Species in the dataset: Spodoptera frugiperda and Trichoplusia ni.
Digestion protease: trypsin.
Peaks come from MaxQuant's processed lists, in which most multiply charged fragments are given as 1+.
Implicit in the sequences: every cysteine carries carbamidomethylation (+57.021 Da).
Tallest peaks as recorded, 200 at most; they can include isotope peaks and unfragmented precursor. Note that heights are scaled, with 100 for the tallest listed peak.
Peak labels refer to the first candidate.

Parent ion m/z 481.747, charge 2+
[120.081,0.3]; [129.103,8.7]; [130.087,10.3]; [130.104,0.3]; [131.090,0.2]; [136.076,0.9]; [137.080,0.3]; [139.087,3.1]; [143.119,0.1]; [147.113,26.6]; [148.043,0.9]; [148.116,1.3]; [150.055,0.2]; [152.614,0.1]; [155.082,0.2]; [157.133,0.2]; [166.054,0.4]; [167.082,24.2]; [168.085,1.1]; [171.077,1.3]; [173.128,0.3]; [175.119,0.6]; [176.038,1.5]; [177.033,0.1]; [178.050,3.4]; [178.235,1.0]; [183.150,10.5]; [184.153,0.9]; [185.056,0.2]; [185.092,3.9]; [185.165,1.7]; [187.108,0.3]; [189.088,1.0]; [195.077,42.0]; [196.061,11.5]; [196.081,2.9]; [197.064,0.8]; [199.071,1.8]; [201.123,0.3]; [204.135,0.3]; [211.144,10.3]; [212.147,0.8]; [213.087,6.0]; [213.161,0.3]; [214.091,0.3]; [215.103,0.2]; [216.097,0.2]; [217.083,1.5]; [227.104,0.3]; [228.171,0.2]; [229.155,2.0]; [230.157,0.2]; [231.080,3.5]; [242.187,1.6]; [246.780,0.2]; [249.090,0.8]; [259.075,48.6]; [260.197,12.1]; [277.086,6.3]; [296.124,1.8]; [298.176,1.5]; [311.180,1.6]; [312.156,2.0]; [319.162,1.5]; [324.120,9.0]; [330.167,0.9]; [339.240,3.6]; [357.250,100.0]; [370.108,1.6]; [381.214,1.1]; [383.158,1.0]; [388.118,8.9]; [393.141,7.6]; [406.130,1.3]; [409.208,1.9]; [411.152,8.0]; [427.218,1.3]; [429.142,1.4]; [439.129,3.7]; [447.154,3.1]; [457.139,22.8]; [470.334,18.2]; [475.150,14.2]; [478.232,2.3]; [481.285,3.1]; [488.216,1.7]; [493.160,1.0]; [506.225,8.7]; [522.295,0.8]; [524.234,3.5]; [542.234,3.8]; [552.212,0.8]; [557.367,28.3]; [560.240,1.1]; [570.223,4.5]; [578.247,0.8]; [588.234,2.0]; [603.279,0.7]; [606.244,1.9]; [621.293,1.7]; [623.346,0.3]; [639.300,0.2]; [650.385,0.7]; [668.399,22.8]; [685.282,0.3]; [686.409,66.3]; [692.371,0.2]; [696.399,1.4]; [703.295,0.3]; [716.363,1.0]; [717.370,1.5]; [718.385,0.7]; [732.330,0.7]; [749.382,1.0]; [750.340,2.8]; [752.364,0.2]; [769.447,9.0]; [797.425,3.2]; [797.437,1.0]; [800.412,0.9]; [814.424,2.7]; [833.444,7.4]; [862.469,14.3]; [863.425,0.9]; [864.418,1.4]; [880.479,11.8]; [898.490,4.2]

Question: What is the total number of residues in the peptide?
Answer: A total of 8 residues.

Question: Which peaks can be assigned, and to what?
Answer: 147.113: y1, 260.197: y2, 357.250: y3, 470.334: y4, 557.367: y5, 686.409: y6, 833.444: y7, 277.086: b2, 406.130: b3, 493.160: b4, 606.244: b5, 703.295: b6, 129.103: y1-H2O, 130.087: y1-NH3, 242.187: y2-H2O, 339.240: y3-H2O, 668.399: y6-H2O, 769.447: y7-CH4SO, 213.087: b2-CH4SO, 259.075: b2-H2O, 388.118: b3-H2O, 475.150: b4-H2O, 588.234: b5-H2O, 639.300: b6-CH4SO, 685.282: b6-H2O, 249.090: a2, 578.247: a5, 173.128: SL-CO internal, 183.150: LP-CO internal, 189.088: ES-CO internal, 199.071: ES-H2O internal, 201.123: SL internal, 211.144: LP internal, 217.083: ES internal, 298.176: SLP internal, 312.156: ESL-H2O internal, 330.167: ESL internal, 427.218: ESLP internal, 130.104: y1-H2O+i, 131.090: y1-NH3+i, 148.116: y1+i, 184.153: LP-CO internal+i, 212.147: LP internal+i, 214.091: b2-CH4SO+i

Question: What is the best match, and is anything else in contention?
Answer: EM[Oxidation]ESLPLK (confidence 99%)

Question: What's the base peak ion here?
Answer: The ion y3 accounts for m/z 357.250: the last 3 residues (PLK), charge 1+.

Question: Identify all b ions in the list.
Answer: b2, b3, b4, b5 and b6.